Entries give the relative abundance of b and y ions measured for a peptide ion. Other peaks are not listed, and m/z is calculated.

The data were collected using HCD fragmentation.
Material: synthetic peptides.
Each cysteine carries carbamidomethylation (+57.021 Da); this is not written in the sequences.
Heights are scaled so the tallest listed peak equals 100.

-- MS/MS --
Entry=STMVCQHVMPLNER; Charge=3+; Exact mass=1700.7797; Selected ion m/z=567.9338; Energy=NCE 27
M/Z, intensity, Annotation
175.119, 4, y(1)
189.087, 24, b(2)
314.674, 5, y(5)++
320.127, 4, b(3)
418.204, 2, y(3)
419.196, 3, b(4)
472.210, 2, b(8)++
498.258, 7, y(8)++
531.289, 1, y(4)
628.341, 41, y(5)
642.303, 51, y(10)++
642.799, 30, b(11)++
691.837, 66, y(11)++
699.820, 5, b(12)++
757.357, 100, y(12)++
759.382, 26, y(6)
807.881, 7, y(13)++
858.450, 12, y(7)
943.412, 2, b(8)
995.509, 7, y(8)
1123.568, 1, y(9)

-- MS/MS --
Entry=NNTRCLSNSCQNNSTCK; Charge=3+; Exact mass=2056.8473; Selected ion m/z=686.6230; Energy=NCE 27
M/Z, intensity, Annotation
147.113, 21, y(1)
229.093, 32, b(2)
307.143, 40, y(2)
323.640, 9, b(5)++
330.141, 7, b(3)
380.182, 8, b(6)++
408.191, 33, y(3)
423.698, 13, b(7)++
426.187, 14, y(7)++
480.719, 14, b(8)++
486.242, 10, b(4)
495.223, 49, y(4)
506.203, 19, y(8)++
524.235, 57, b(9)++
549.719, 22, y(9)++
609.266, 46, y(5)
646.273, 18, b(5)
668.280, 10, b(11)++
723.309, 100, y(6)
725.302, 9, b(12)++
759.357, 55, b(6)
782.323, 9, b(13)++
846.389, 60, b(7)
851.368, 75, y(7)
864.864, 7, y(14)++
915.388, 55, y(15)++
960.432, 61, b(8)
972.409, 9, y(16)++
1011.398, 59, y(8)
1047.464, 31, b(9)
1098.430, 39, y(9)
1207.494, 14, b(10)
1212.473, 17, y(10)
1299.505, 14, y(11)

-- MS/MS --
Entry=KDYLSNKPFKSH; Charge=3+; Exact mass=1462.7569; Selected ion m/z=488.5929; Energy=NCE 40
M/Z, intensity, Annotation
156.077, 100, y(1)
243.109, 76, y(2)
244.129, 20, b(2)
308.166, 25, y(5)++
371.204, 35, y(3)
372.214, 7, y(6)++
407.193, 13, b(3)
472.751, 5, y(8)++
518.272, 29, y(4)
520.277, 9, b(4)
529.293, 5, y(9)++
607.309, 5, b(5)
615.325, 75, y(5)
668.338, 4, y(11)++
721.352, 2, b(6)
743.420, 5, y(6)
857.463, 4, y(7)
944.495, 9, y(8)
1057.579, 2, y(9)

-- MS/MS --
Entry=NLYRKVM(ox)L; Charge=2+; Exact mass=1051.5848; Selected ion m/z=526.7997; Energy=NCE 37
M/Z, intensity, Annotation
132.102, 28, y(1)
228.134, 58, b(2)
279.137, 47, y(2)
387.735, 33, b(6)++
413.236, 37, y(6)++
461.252, 14, b(7)++
469.778, 16, y(7)++
547.299, 33, b(4)
662.402, 23, y(5)
675.394, 100, b(5)
774.462, 60, b(6)
825.465, 93, y(6)

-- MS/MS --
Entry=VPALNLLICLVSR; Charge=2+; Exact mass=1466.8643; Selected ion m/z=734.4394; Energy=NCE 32
M/Z, intensity, Annotation
175.119, 56, y(1)
197.128, 30, b(2)
262.151, 16, y(2)
268.166, 36, b(3)
361.219, 18, y(3)
474.303, 12, y(4)
634.334, 44, y(5)
684.905, 55, y(12)++
747.418, 45, y(6)
860.502, 75, y(7)
973.586, 32, y(8)
1087.629, 100, y(9)
1200.713, 58, y(10)
1271.750, 52, y(11)
1368.803, 15, y(12)

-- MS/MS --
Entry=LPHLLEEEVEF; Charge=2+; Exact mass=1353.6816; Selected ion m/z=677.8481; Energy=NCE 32
M/Z, intensity, Annotation
166.086, 86, y(1)
211.144, 7, b(2)
295.129, 8, y(2)
348.203, 13, b(3)
461.287, 21, b(4)
481.253, 13, b(8)++
530.787, 5, b(9)++
574.371, 16, b(5)
703.414, 14, b(6)
832.456, 27, b(7)
961.499, 100, b(8)
1060.567, 42, b(9)
1189.610, 10, b(10)

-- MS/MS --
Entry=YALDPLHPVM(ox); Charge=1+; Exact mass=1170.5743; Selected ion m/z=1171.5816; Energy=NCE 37
M/Z, intensity, Annotation
166.053, 42, y(1)
235.108, 77, b(2)
265.122, 30, y(2)
362.174, 77, y(3)
463.219, 100, b(4)
499.233, 18, y(4)
560.271, 60, b(5)
673.356, 40, b(6)
709.370, 9, y(6)
810.414, 57, b(7)
907.467, 7, b(8)

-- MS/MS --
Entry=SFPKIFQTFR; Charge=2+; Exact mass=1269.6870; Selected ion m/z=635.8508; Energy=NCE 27
M/Z, intensity, Annotation
235.108, 4, b(2)
423.235, 1, y(3)
470.274, 3, y(7)++
518.801, 100, y(8)++
551.294, 2, y(4)
573.340, 3, b(5)
592.335, 3, y(9)++
698.362, 10, y(5)
811.446, 12, y(6)
939.541, 3, y(7)
1036.594, 10, y(8)

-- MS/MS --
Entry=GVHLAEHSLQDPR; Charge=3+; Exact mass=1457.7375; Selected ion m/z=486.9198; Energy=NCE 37
M/Z, intensity, Annotation
175.119, 17, y(1)
272.172, 100, y(2)
294.156, 13, b(3)
372.693, 5, b(7)++
407.240, 2, b(4)
416.209, 3, b(8)++
478.277, 2, b(5)
515.257, 2, y(4)
607.320, 4, b(6)
628.341, 2, y(5)
715.373, 4, y(6)
852.432, 1, y(7)

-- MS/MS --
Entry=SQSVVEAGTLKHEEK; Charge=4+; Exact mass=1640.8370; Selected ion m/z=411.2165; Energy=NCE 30
M/Z, intensity, Annotation
147.113, 94, y(1)
216.098, 99, b(2)
276.155, 30, y(2)
303.130, 41, b(3)
314.507, 5, y(8)+++
338.186, 5, y(9)+++
392.222, 19, y(6)++
402.198, 58, b(4)
442.745, 22, y(7)++
471.256, 92, y(8)++
501.267, 23, b(5)
506.775, 100, y(9)++
542.257, 62, y(4)
571.296, 84, y(10)++
620.830, 49, y(11)++
670.352, 35, y(5)
783.436, 22, y(6)
941.505, 16, y(8)
1012.542, 5, y(9)

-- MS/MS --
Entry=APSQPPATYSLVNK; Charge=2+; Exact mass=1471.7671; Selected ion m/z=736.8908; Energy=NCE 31
M/Z, intensity, Annotation
147.113, 3, y(1)
169.097, 17, b(2)
256.129, 10, b(3)
261.156, 15, y(2)
360.224, 4, y(3)
384.188, 42, b(4)
473.308, 3, y(4)
481.241, 3, b(5)
496.774, 6, y(9)++
545.301, 50, y(10)++
560.340, 4, y(5)
578.293, 2, b(6)
701.372, 8, y(13)++
723.404, 5, y(6)
750.378, 2, b(8)
824.451, 4, y(7)
895.488, 5, y(8)
913.441, 2, b(9)
992.541, 19, y(9)
1000.473, 3, b(10)
1089.594, 100, y(10)
1113.557, 2, b(11)
1212.626, 3, b(12)
1304.684, 9, y(12)

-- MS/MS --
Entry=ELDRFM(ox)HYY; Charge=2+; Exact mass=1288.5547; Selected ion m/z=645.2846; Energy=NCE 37
M/Z, intensity, Annotation
182.081, 21, y(1)
243.134, 6, b(2)
345.145, 43, y(2)
473.216, 20, b(7)++
482.203, 13, y(3)
514.262, 39, b(4)
554.748, 5, b(8)++
661.330, 41, b(5)
808.366, 100, b(6)
945.425, 48, b(7)

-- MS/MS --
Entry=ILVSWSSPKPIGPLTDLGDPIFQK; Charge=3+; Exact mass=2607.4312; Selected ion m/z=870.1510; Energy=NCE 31
M/Z, intensity, Annotation
147.113, 7, y(1)
227.175, 100, b(2)
268.166, 4, y(4)++
275.171, 11, y(2)
326.244, 13, b(3)
413.276, 7, b(4)
422.240, 36, y(3)
459.258, 2, y(8)++
535.324, 4, y(4)
599.355, 3, b(5)
632.377, 99, y(5)
672.364, 3, y(12)++
747.404, 8, y(6)
773.419, 2, b(7)
804.425, 30, y(7)
805.943, 8, y(15)++
846.472, 2, b(16)++
870.472, 22, b(8)
917.509, 17, y(8)
918.517, 15, y(17)++
962.033, 7, y(18)++
1005.549, 13, y(19)++
1032.536, 13, y(9)
1037.565, 2, b(20)++
1095.620, 2, b(10)
1098.589, 6, y(20)++
1133.584, 19, y(10)
1142.105, 15, y(21)++
1191.639, 10, y(22)++
1208.704, 4, b(11)
1246.668, 4, y(11)
1248.181, 2, y(23)++
1265.725, 3, b(12)
1343.721, 5, y(12)
1400.742, 10, y(13)
1610.879, 13, y(15)